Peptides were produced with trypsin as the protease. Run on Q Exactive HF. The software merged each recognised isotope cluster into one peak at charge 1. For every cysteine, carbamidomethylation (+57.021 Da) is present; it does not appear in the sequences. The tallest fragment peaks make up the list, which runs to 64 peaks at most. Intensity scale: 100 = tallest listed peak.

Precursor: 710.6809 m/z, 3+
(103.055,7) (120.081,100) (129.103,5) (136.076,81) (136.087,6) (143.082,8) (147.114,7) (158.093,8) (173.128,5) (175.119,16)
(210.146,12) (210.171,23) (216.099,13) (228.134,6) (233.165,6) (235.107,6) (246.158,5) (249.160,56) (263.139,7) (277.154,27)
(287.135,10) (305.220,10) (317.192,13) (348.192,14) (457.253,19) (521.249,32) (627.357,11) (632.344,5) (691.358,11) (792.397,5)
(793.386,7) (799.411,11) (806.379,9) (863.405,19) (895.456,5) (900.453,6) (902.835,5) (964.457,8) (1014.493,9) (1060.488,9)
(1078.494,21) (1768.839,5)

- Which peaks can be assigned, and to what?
  175.119 -> y1 | 246.158 -> y2 | 317.192 -> y3 | 521.249 -> y5 | 691.358 -> y7 | 806.379 -> y8 | 863.405 -> y9 | 964.457 -> y10 | 1078.494 -> y11 | 277.154 -> b2 | 348.192 -> b3 | 792.397 -> b8 | 158.093 -> y1-NH3 | 457.253 -> y5-CH4SO | 627.357 -> y7-CH4SO | 799.411 -> y9-CH4SO | 900.453 -> y10-CH4SO | 1014.493 -> y11-CH4SO | 1060.488 -> y11-H2O | 249.160 -> a2 | 143.082 -> internal AA | 216.099 -> internal TN | 228.134 -> internal IN | 235.107 -> internal YA | 287.135 -> internal TNA | 120.081 -> imm(F) | 136.076 -> imm(Y)

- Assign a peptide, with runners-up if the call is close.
  IYAASTNAFINTGDGLGM(ox)AAR
How sure: near certain